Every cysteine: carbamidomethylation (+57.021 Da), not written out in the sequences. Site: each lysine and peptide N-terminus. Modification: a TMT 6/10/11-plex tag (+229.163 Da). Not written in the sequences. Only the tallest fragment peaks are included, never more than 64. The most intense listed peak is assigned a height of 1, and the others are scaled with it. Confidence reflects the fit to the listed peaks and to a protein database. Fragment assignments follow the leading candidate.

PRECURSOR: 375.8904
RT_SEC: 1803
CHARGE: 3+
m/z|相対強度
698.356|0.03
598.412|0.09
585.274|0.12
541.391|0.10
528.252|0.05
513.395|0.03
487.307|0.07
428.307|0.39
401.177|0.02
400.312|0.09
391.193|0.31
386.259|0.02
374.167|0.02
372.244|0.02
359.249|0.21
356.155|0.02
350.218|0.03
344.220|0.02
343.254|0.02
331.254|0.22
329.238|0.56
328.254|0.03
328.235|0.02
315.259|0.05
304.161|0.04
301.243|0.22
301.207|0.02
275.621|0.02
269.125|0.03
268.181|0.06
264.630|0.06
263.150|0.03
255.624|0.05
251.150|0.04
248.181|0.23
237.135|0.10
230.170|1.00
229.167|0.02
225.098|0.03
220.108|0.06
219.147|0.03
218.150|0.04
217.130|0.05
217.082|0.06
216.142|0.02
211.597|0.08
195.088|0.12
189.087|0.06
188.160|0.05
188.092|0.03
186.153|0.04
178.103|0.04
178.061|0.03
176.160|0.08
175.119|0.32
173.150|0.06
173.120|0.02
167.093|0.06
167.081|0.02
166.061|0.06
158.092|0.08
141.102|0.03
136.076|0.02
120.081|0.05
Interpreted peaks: 158.092 is y1-NH3; 167.093 is int(GH-CO); 175.119 is y1; 189.087 is int(SE-CO); 195.088 is int(GH); 217.082 is int(SE); 225.098 is int(HS); 230.170 is whole tag; 255.624 is y4-H2O²⁺; 264.630 is y4²⁺; 301.243 is a1; 304.161 is y2; 329.238 is b1; 374.167 is y3-NH3; 391.193 is y3; 400.312 is a2; 428.307 is b2; 513.395 is a3; 528.252 is y4; 541.391 is b3; 585.274 is y5; 598.412 is b4; 698.356 is y6
Leading candidate: VVLGHSER
How sure: confident, 99%
Also possible: none in contention
Mods: only the fixed ones | Elemental formula: C46[13C]4H85N14[15N]O14 | Theoretical neutral mass: 1124.6505 Da | Mass error: -1.0 ppm | Intensity explained: 64% | Bonds covered: 7 of 7 | Peptide ends: one end was not made by the enzyme | Residues the ladder does not order: none

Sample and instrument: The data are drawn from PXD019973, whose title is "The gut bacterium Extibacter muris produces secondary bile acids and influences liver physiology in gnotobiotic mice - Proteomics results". The sample was taken from Mus musculus. Mice were colonized from birth with the minimal microbiota Oligo-MM with or without Extibacter muris and fed a low-fat or high-fat diet for eight weeks. Liver proteomes were measured by TMT-labelled untargeted proteomics to assess the effect of E. muris colonization. Sample details: material: liver. The proteins had been digested by trypsin. Acquisition was done on Q Exactive HF.